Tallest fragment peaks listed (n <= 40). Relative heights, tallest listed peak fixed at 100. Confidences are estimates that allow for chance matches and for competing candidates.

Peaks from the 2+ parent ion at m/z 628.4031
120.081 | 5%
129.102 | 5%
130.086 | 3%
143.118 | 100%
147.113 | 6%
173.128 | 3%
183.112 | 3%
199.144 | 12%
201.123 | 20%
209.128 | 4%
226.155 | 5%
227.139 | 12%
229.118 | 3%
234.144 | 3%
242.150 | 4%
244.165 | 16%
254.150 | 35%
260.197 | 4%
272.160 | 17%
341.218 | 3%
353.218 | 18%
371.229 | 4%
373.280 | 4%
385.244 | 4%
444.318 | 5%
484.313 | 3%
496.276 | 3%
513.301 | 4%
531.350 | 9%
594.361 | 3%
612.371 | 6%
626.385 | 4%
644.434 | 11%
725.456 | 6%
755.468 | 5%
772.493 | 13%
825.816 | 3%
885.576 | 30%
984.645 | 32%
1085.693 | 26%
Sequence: [+57.0215]-ITVLQLSALLK, 85%
Elemental formula: C58H106N14O16
Calculated mass: 1254.7911 Da
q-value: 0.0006
Protein's organism: Trichoplusia ni
Order not fixed by the main ion series: none
Peaks accounted for: {"y1-H2O": 129.10, "y1-NH3": 130.09, "a1": 143.12, "y1": 147.11, "internal TV-CO": 173.13, "internal TV-H2O": 183.11, "internal TV": 201.12, "internal LQ": 242.15, "a2": 244.17, "b2-H2O": 254.15, "y2": 260.20, "b2": 272.16, "internal VLQ": 341.22, "b3-H2O": 353.22, "b3": 371.23, "y3": 373.28, "internal LSAL": 385.24, "y4": 444.32, "b4": 484.31, "y5": 531.35, "b5-H2O": 594.36, "b5": 612.37, "y6": 644.43, "b6": 725.46, "y7-NH3": 755.47, "y7": 772.49, "y8": 885.58, "y9": 984.65, "y10": 1085.69}

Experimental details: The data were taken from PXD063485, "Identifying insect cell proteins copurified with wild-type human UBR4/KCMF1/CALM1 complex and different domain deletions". Species sampled: Trichoplusia ni. Recorded for this sample: strain: High Five cells; material: purified recombinant human UBR4/KCMF1/CALM1 complex with copurified insect proteins; extract: HisTrap affinity and size-exclusion purification. Cleaved with trypsin. These are HCD spectra acquired on Orbitrap Exploris 480.